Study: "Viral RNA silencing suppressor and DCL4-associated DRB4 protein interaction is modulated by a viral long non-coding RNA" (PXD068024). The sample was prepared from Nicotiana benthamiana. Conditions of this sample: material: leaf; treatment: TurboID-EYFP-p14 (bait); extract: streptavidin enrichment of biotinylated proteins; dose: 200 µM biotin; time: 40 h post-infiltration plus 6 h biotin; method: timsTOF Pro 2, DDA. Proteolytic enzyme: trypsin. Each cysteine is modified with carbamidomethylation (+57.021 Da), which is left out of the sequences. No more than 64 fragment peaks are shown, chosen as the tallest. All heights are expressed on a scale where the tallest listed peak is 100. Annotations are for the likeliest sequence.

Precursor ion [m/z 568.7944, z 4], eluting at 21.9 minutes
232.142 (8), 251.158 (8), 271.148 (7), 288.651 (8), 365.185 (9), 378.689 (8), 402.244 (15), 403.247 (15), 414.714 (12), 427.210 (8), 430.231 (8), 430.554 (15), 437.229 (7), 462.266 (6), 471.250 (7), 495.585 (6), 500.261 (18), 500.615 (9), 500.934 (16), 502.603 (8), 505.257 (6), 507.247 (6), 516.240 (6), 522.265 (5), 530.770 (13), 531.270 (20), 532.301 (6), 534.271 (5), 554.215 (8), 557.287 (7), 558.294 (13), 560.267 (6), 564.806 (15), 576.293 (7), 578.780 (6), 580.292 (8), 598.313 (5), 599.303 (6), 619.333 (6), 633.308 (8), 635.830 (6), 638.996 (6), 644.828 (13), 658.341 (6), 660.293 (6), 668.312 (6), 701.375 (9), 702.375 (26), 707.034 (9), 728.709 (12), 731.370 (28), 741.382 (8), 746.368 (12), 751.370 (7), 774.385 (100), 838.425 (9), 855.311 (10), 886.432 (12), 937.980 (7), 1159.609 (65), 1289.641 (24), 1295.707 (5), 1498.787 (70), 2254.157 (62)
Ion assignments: 232.142 = y2 +GR, 402.244 = y4 +AV, 251.158 = y5^2+ +V, 731.370 = y7 +DD, 430.231 = y8^2+ +K, 530.770 = y10^2+ +SN, 1159.609 = y11 +V, 644.828 = y12^2+ +E, 701.375 = y13^2+ +L, 1498.787 = y14 +P, 500.261 = y14^3+, 576.293 = b5, 288.651 = b5^2+, 774.385 = b7 +PT, 557.287 = b10^2+ +PLE, 886.432 = b16^2+, 599.303 = y6-NH3, 522.265 = y10-NH3^2+, 635.830 = y12-H2O^2+, 741.382 = y14-NH3^2+, 378.689 = b7-H2O^2+, 598.313 = b11-NH3^2+
Peptide call: ASNRFPTPLEVSNKDDVAVGR (99%)
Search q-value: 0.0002
Neutral mass: 2271.148 Da